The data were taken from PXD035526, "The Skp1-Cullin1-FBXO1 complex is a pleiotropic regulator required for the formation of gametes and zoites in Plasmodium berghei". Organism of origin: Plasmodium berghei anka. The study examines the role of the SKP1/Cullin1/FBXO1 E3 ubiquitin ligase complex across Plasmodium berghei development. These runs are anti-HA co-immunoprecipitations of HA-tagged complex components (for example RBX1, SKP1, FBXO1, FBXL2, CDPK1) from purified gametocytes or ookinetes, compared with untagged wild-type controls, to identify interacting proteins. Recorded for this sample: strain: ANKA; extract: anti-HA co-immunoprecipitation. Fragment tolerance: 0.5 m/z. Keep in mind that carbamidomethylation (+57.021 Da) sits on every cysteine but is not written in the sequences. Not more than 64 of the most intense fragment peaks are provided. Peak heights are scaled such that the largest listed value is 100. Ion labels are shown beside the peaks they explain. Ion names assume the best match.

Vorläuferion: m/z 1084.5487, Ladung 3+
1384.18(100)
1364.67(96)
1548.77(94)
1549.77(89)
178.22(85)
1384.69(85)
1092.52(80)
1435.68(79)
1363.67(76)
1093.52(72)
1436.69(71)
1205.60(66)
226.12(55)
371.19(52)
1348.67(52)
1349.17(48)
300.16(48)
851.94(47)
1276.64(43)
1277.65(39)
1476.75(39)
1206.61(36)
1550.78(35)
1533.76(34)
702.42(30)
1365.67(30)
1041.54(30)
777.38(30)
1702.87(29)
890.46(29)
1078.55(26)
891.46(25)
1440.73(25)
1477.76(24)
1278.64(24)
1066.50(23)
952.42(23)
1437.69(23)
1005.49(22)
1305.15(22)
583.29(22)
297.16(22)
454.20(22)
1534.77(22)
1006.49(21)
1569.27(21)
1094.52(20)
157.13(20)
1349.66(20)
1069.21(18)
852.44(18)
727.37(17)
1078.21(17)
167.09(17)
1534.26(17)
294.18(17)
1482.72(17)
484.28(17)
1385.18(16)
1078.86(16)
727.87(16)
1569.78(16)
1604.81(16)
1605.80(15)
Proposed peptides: unassigned